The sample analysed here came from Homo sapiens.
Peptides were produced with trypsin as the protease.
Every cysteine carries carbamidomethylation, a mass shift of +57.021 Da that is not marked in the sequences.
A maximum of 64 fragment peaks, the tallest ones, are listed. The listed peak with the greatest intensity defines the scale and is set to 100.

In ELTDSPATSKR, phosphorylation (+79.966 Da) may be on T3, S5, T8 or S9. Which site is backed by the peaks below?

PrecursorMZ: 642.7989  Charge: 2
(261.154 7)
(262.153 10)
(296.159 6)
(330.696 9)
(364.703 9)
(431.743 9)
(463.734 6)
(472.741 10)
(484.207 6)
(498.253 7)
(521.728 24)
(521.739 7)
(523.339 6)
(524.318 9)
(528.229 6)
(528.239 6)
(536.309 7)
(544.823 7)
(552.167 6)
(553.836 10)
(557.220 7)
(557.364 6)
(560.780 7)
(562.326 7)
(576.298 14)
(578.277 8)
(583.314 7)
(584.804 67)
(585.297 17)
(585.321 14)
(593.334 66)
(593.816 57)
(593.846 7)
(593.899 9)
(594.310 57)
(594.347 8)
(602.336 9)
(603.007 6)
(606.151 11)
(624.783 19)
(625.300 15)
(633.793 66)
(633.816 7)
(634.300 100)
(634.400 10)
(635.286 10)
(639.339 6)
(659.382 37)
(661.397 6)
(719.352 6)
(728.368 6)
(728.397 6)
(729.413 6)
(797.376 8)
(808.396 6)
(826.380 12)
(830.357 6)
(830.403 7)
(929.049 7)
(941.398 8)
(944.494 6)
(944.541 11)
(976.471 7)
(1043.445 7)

Compatible with y7 at 826.380 and y8 at 941.398: S5. Not compatible: T3. The ion evidence from y5 at 562.326 and y6 at 659.382 matches a modified S5 and not a modification on T8. Ion evidence (y5 at 562.326 and y6 at 659.382) fits S5, not S9. The peptide is ELTDS[+79.9663]PATSKR, with the modification on S5.

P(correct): 99%
Labelled peaks: 634.300 (precursor-18^2+ isotope), 633.793 (precursor-18^2+), 593.816 (precursor-98^2+), 659.382 (y6), 521.728 (y9^2+), 826.380 (y7), 472.741 (y9-98^2+), 364.703 (y7-98^2+), 797.376 (b8-98), 941.398 (y8), 578.277 (y10^2+), 562.326 (y5), 528.229 (b5-98), 944.494 (y9-98), 728.397 (y7-98)